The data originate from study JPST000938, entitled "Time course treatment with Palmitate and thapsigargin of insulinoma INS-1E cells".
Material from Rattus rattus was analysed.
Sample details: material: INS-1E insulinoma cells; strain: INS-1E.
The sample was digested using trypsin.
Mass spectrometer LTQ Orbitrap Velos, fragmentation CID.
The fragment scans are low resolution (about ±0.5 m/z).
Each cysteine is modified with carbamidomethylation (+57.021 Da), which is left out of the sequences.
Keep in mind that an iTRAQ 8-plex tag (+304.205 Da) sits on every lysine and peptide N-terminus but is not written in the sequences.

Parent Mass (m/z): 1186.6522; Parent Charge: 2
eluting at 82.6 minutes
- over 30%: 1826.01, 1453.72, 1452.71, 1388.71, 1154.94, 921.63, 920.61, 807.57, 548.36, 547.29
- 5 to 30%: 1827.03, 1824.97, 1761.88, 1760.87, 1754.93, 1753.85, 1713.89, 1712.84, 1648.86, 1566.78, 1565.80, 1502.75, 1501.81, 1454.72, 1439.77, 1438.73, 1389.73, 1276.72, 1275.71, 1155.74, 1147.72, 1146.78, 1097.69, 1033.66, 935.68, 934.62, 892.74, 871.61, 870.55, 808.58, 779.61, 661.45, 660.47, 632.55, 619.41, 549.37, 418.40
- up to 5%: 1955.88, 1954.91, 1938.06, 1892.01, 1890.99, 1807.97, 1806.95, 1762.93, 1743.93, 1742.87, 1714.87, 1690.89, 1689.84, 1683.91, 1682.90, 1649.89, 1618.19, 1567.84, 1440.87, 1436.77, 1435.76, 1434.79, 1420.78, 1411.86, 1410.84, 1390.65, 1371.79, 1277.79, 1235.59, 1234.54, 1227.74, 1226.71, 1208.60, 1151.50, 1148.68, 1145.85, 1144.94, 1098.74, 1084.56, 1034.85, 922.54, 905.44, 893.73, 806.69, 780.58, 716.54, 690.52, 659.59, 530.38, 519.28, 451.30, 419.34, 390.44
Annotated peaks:
451.30,y1
548.36,y2
619.41,y3
690.52,y4
934.62,y6
1097.69,y7
1226.71,y8
1452.71,y10
1565.80,y11
1712.84,y12
1826.01,y13
1954.91,y14
418.40,b1
547.29,b2
660.47,b3
807.57,b4
920.61,b5
1146.78,b7
1275.71,b8
1438.73,b9
1682.90,b11
1753.85,b12
1824.97,b13
1208.60,y8-H2O
1938.06,y14-NH3
1420.78,b9-H2O
1806.95,b13-H2O
519.28,a2
632.55,a3
779.61,a4
892.74,a5
1410.84,a9
419.34,b1 isotope
549.37,y2 isotope
661.45,b3 isotope
808.58,b4 isotope
921.63,b5 isotope
935.68,y6 isotope
1098.74,y7 isotope
1147.72,b7 isotope
1227.74,y8 isotope
1276.72,b8 isotope
1439.77,b9 isotope
1453.72,y10 isotope
1566.78,y11 isotope
1683.91,b11 isotope
1713.89,y12 isotope
1827.03,y13 isotope
1955.88,y14 isotope
First choice: LELFLPEEYPM[+15.9949]AAPK
Confidence in the match: 0.99
Stretches of unproven order: P6-E7, P10-M11